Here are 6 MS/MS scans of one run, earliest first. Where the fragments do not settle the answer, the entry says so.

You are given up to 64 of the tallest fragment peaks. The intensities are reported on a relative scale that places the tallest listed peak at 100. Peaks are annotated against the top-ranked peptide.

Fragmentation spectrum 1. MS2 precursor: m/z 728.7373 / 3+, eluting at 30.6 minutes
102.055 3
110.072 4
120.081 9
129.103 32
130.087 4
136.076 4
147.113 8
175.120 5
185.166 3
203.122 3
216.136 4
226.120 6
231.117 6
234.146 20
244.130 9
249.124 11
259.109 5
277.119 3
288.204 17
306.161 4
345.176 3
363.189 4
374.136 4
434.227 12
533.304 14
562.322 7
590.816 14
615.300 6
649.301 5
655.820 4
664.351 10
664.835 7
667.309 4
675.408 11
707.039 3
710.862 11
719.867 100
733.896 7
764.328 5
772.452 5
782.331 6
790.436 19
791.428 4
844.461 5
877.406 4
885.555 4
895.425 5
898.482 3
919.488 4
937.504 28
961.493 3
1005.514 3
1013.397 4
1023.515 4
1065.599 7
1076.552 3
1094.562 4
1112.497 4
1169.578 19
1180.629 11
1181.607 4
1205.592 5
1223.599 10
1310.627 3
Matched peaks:
m/z 175.120: y1 +R
m/z 306.161: y2 +M
m/z 615.300: y5 +PPD
m/z 733.896: y14^2
m/z 790.436: y15^2 +L
m/z 120.081: Imm-F
Hits:
* FGLATGGLPVGASVVNKPPDMR as its M+1 isotope, low, 55%
Observed mass: 2183.190 Da (M+1 peak)

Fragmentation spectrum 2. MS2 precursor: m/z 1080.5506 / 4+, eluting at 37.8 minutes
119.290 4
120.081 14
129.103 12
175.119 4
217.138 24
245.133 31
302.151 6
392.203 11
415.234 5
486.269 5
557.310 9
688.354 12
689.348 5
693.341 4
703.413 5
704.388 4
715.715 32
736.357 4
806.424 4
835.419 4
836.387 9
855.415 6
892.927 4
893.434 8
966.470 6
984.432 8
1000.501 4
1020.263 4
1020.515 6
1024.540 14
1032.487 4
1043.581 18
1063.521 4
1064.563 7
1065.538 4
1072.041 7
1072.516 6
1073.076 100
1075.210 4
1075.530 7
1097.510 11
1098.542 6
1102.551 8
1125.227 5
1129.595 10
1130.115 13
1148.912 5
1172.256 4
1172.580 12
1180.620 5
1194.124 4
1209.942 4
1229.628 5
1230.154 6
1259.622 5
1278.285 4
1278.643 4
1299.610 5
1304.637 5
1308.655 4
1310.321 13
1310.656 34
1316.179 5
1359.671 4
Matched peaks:
m/z 1043.581: y9
m/z 1180.620: y10 +H
m/z 1024.540: y18^2
m/z 1073.076: y19^2 +P
m/z 715.715: y19^3
m/z 1129.595: y20^2 +L
m/z 1194.124: y21^2 +E
m/z 1229.628: y22^2 +A
m/z 1075.530: y29^3
m/z 245.133: b2 +ML
m/z 392.203: b3 +F
m/z 693.341: b6 +PGF
m/z 806.424: b7 +L
m/z 1125.227: b31^3
m/z 129.103: y1-18
m/z 1064.563: y19-17^2
m/z 1278.643: y23-17^2
m/z 836.387: b15-18^2
m/z 217.138: a2
m/z 302.151: int FPG
m/z 415.234: int LFPG
m/z 486.269: int PGFLA
m/z 557.310: int PGFLAA
m/z 120.081: Imm-F
Hits:
* MLFPGFLAAM[Oxidation]PQ[Ammonia-loss]KEEGDAELPPLQEGETLHPVSVEKEQK, very low, 30%
Observed mass: 4318.173 Da

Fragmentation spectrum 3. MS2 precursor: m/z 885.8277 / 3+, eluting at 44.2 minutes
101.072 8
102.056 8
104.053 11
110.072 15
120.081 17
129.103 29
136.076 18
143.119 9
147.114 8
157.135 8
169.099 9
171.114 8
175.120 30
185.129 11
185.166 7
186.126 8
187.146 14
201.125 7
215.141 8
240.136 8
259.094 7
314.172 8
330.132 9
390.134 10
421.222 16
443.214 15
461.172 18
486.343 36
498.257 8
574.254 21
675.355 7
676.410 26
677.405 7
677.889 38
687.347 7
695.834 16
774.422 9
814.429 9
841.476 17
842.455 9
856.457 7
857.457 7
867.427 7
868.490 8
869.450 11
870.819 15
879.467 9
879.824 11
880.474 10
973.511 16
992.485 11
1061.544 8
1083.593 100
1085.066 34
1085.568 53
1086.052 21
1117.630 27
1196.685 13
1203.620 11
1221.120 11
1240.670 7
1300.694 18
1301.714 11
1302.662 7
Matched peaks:
m/z 175.120: y1 +R
m/z 486.343: y4 +LVV
m/z 677.889: y13^2
m/z 841.476: y16^2 +LVD
m/z 1117.630: y21^2
m/z 421.222: b3 +TYR
m/z 973.511: b8
m/z 1300.694: b11 +LVD
m/z 1085.066: b20^2
m/z 1240.670: b23^2 +LVV
m/z 879.824: p-17^3
m/z 443.214: int DLVD
m/z 104.053: Imm-M
m/z 136.076: Imm-Y
m/z 1085.568: b20^2 isotope
Hits:
* TYRPLLNDLVDMAAGRAPVDLVVR as its M+1 isotope, low, 60%
Observed mass: 2654.461 Da (M+1 peak)

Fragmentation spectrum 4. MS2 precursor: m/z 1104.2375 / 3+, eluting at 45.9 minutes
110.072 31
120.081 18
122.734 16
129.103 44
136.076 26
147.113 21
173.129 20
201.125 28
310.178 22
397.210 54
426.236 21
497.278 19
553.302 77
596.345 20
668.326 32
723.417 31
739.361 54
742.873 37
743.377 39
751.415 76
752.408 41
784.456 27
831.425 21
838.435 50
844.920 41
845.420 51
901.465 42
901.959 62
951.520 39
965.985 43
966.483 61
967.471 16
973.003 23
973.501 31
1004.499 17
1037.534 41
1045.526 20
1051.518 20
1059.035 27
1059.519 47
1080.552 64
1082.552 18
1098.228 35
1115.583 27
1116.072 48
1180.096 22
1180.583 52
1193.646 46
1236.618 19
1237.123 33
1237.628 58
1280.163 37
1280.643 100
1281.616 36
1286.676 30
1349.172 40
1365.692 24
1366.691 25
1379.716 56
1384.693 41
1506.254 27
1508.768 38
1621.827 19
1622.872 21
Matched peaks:
m/z 147.113: y1 +K
m/z 310.178: y2 +Y
m/z 397.210: y3 +S
m/z 553.302: y5 +GV
m/z 668.326: y6 +D
m/z 739.361: y7 +A
m/z 838.435: y8 +V
m/z 951.520: y9 +L
m/z 1080.552: y10 +E
m/z 1193.646: y11 +I
m/z 1379.716: y12 +W
m/z 1508.768: y13 +E
m/z 973.003: y16^2 +HWI
m/z 201.125: b2 +VT
m/z 751.415: b8
m/z 1365.692: b13
m/z 844.920: b15^2 +HW
m/z 901.465: b16^2 +I
m/z 965.985: b17^2 +E
m/z 1059.035: b18^2 +W
m/z 1180.096: b20^2 +IE
m/z 1236.618: b21^2 +L
m/z 129.103: y1-18
m/z 426.236: b5-18
m/z 596.345: b7-18
m/z 742.873: b14-18^2
m/z 173.129: a2
m/z 723.417: a8
m/z 1098.228: p-17^3
m/z 110.072: Imm-H
m/z 136.076: Imm-Y
m/z 743.377: b14-18^2 isotope
m/z 845.420: b15^2 isotope
m/z 901.959: b16^2 isotope
m/z 966.483: b17^2 isotope
m/z 973.501: y16^2 isotope
m/z 1237.123: b21^2 isotope
m/z 1237.628: b21^2 2nd isotope
m/z 1366.691: b13 isotope
Hits:
* VTVGSVAHPMEEKHWIEWIELVADGVSYK as its M+1 isotope, high, 99%
PTMs: none; Elemental formula: C152H229N37O44S; Monoisotopic mass: 3308.6540 Da; Bond coverage: 16 of 28; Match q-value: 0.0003; Observed mass: 3309.691 Da (M+1 peak)

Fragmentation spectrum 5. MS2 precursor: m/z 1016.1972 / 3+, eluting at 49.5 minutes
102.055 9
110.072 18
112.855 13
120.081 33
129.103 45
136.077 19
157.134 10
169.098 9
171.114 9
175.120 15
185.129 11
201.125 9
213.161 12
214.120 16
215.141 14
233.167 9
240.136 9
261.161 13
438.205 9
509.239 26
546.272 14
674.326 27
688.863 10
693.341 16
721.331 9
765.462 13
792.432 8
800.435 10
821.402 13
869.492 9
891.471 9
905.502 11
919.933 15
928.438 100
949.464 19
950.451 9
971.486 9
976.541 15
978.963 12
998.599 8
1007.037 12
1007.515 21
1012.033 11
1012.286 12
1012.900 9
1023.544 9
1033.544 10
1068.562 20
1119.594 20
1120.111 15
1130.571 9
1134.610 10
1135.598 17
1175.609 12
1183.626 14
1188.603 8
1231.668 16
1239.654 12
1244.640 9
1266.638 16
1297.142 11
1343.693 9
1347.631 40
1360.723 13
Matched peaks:
m/z 175.120: y1 +R
m/z 546.272: y4 +EQN
m/z 693.341: y5 +F
m/z 821.402: y6 +Q
m/z 949.464: y7 +Q
m/z 1347.631: y11
m/z 674.326: y11^2
m/z 928.438: y16^2
m/z 978.963: y17^2 +T
m/z 1343.693: y24^2
m/z 261.161: b2 +FL
m/z 792.432: b7
m/z 905.502: b8 +L
m/z 976.541: b9 +A
m/z 919.933: y16-17^2
m/z 1175.609: y21-17^2
m/z 233.167: a2
m/z 438.205: int PPEN
m/z 509.239: int PPENA
m/z 102.055: Imm-E
m/z 120.081: Imm-F
Hits:
* FLVFDGILAITPPENAPDSVQQFEQNR as its M+1 isotope, fairly high, 90%
PTMs: none; Elemental formula: C138H209N35O43; Monoisotopic mass: 3044.5244 Da; Bond coverage: 13 of 26; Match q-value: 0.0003; Observed mass: 3045.570 Da (M+1 peak)

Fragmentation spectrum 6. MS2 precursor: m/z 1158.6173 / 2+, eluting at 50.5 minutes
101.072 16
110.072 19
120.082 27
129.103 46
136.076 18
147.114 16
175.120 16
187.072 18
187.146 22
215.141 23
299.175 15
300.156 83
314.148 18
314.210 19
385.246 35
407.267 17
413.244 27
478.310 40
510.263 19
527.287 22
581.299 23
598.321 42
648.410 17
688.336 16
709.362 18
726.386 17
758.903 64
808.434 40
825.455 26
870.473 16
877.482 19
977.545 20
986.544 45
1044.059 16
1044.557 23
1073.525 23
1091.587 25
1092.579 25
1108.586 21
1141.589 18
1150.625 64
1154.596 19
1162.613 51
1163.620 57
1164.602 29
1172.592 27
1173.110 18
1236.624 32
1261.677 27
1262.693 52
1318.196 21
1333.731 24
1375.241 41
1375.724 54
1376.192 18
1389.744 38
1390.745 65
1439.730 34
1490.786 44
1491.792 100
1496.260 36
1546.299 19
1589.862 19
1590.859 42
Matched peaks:
m/z 147.114: y1 +K
m/z 407.267: y3 +FI
m/z 478.310: y4 +A
m/z 648.410: y6 +AV
m/z 877.482: y8 +ND
m/z 1091.587: y10 +DV
m/z 1162.613: y11 +A
m/z 1261.677: y12 +V
m/z 1389.744: y14 +GA
m/z 1490.786: y15 +T
m/z 1589.862: y16 +V
m/z 187.072: b2 +DA
m/z 300.156: b3 +L
m/z 413.244: b4 +L
m/z 527.287: b5 +N
m/z 598.321: b6 +A
m/z 726.386: b7 +Q
m/z 825.455: b8 +V
m/z 129.103: y1-18
m/z 510.263: b5-17
m/z 581.299: b6-17
m/z 709.362: b7-17
m/z 808.434: b8-17
m/z 385.246: a4
m/z 299.175: int LNA
m/z 314.148: int NAQ
m/z 101.072: Imm-Q
m/z 120.082: Imm-F
m/z 1163.620: y11 isotope
m/z 1390.745: y14 isotope
m/z 1491.792: y15 isotope
m/z 1590.859: y16 isotope
Hits:
* DALLNAQVTGAVADVNDAVAFIK as its M+1 isotope, high, 98%
PTMs: none; Elemental formula: C102H167N27O34; Monoisotopic mass: 2314.2169 Da; Bond coverage: 16 of 22; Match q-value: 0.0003; Observed mass: 2315.220 Da (M+1 peak)

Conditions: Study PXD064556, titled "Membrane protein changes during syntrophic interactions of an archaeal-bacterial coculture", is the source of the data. Species in the dataset: Nitratidesulfovibrio vulgaris str. Hildenborough and Methanococcus maripaludis S2. The sample: material: whole cells; medium: CCMA medium, anaerobic, 37 °C; time: stationary phase. The digesting enzyme was trypsin. Run on Orbitrap Exploris 480, fragmented with HCD.